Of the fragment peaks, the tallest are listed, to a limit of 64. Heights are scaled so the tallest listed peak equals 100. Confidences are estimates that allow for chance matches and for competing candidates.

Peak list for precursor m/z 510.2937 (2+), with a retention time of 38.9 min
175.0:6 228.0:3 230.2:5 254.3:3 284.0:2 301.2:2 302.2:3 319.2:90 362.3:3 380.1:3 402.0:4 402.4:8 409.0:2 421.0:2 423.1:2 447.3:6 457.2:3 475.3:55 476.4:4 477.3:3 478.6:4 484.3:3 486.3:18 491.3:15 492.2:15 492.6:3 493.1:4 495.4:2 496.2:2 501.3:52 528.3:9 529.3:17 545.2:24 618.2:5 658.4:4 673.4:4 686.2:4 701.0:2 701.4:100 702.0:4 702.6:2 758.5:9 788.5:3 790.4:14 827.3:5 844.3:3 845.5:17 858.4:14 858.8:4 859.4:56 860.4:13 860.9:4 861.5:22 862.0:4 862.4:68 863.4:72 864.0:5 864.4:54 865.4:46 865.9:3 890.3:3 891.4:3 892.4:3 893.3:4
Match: [TMTpro]-GIPEGSR
P(correct): 99%
Mods: a TMTpro tag on the N-terminus | Mass error: -0.3 ppm | Intensity explained: 42% | Cleavages seen: 5 of 6 | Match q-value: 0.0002 | Source protein: Putative ion channel subunit (KY5_5152c, A0A291QED4) | Measured neutral mass: 1018.573 Da
Ion assignments:
m/z 175.0: y1
m/z 319.2: y3
m/z 545.2: y5
m/z 658.4: y6
m/z 362.3: b1
m/z 475.3: b2
m/z 701.4: b4
m/z 758.5: b5
m/z 845.5: b6
m/z 301.2: y3-H2O
m/z 302.2: y3-NH3
m/z 528.3: y5-NH3
m/z 457.2: b2-H2O
m/z 447.3: a2
m/z 673.4: a4
m/z 501.3: precursor-H2O++
m/z 476.4: b2 M+1

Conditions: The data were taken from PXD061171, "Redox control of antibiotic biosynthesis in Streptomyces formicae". The sample is from Streptomyces formicae. For digestion, trypsin was used. Spectra were recorded on Orbitrap Eclipse using CID fragmentation. Fragment m/z values are accurate only to about 0.5.